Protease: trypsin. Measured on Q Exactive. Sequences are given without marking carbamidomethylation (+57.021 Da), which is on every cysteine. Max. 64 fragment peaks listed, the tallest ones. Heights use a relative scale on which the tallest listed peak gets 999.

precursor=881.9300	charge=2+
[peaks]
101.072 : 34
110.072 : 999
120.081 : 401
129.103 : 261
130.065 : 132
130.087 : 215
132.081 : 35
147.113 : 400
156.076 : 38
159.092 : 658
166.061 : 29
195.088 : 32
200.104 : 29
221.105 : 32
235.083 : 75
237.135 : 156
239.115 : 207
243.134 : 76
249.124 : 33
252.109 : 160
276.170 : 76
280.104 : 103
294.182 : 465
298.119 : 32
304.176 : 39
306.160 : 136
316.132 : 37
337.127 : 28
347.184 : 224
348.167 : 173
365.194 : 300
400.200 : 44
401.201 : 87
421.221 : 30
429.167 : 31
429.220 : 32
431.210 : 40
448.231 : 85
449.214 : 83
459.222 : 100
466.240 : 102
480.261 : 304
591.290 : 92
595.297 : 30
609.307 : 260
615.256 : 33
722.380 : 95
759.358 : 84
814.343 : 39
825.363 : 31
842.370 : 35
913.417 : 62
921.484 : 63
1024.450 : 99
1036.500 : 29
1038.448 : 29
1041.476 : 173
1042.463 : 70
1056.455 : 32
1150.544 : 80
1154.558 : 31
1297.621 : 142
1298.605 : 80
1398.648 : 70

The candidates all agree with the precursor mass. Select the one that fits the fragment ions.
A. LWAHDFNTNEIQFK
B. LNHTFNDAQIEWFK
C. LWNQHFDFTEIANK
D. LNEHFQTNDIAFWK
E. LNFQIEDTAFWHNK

It's B: LNHTFNDAQIEWFK. b and y ion matches: 2 for A, 15 for B, 1 for C, 2 for D and 1 for E.

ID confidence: 99%
Fragment annotation:
147.11  y1
294.18  y2
480.26  y3
609.31  y4
722.38  y5
921.48  y7
1036.50  y8
1150.54  y9
1297.62  y10
365.19  b3
466.24  b4
842.37  b7
913.42  b8
1041.48  b9
1154.56  b10
129.10  y1-H2O
130.09  y1-NH3
276.17  y2-H2O
591.29  y4-H2O
759.36  y12-H2O 2+
347.18  b3-H2O
348.17  b3-NH3
448.23  b4-H2O
449.21  b4-NH3
595.30  b5-H2O
825.36  b7-NH3
1024.45  b9-NH3
200.10  internal AQ
221.11  internal HT-H2O
239.12  internal HT
243.13  internal IE
249.12  internal TF
252.11  internal NH
298.12  internal EW-H2O
316.13  internal EW
101.07  immonium Q
110.07  immonium H
120.08  immonium F
159.09  immonium W